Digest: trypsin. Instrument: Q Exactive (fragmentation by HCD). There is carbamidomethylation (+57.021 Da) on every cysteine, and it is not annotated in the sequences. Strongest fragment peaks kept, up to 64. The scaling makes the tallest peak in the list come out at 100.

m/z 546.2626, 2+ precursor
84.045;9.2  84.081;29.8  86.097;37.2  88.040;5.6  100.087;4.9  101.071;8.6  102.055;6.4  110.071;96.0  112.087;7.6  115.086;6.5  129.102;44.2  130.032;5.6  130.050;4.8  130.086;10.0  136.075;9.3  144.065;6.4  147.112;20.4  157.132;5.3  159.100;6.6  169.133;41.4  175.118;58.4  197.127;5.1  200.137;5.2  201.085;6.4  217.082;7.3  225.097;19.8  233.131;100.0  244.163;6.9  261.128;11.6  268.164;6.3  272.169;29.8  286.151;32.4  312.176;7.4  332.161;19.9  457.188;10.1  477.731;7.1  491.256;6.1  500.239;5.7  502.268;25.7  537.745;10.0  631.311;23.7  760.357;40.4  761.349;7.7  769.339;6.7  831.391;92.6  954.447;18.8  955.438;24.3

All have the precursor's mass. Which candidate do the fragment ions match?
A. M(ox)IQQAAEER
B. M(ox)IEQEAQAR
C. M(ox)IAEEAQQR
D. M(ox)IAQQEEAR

Candidate C, M(ox)IAEEAQQR.

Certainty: secure
Assigned peaks:
| m/z | ion |
|---|---|
| 233.131 | a2 |
| 831.391 | y7 |
| 175.118 | y1 |
| 760.357 | y6 |
| 86.097 | immonium L/I |
| 286.151 | y2-NH3 |
| 502.268 | y4 |
| 631.311 | y5 |
| 332.161 | b3 |
| 261.128 | b2 |
| 537.745 | prec-NH3++ |
| 84.045 | immonium E-H2O |
| 101.071 | immonium Q |
| 112.087 | immonium R-NH3 |
| 201.085 | internal AE |
| 102.055 | immonium E |
| 268.164 | b3-CH4SO |
| 197.127 | b2-CH4SO |